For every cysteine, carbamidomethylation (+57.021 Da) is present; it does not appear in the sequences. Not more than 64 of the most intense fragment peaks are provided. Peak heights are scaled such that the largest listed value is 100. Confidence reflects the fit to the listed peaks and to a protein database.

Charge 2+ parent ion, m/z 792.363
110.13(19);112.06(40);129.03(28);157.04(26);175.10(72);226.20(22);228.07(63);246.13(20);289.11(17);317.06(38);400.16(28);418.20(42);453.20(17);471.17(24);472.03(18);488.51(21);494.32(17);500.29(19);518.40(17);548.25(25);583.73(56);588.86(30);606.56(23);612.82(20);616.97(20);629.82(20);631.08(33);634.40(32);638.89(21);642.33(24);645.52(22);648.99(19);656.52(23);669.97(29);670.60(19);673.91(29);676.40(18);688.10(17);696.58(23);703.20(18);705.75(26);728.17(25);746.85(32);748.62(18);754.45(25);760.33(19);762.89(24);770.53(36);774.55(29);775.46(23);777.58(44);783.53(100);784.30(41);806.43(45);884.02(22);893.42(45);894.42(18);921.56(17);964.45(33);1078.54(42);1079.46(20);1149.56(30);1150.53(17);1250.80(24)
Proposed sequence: SSAATANASSASCSRR
Conf.: almost certain, 99%
Alternatives: none in contention
Chemical formula: C58H102N24O26S
Share of listed intensity explained: 31%
Bond coverage: 5 of 15
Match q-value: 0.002
Neutral mass: 1582.711 Da
Marked peaks: b2-H2O or y1-H2O (157.04), y1 (175.10), b3-H2O (228.07), b3 (246.13), a4 (289.11), b4 (317.06), b5-H2O or y3-H2O (400.16), y3 or b5 (418.20), b6-H2O (471.17), y10(2+) (548.25), y11(2+) (583.73), y12(2+) (634.40), y13(2+) (669.97), p-H2O(2+) (783.53)

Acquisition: The sample was taken from Mus musculus. Protein digestion was performed with trypsin. Fragment masses are of low resolution, good to about 0.5 m/z.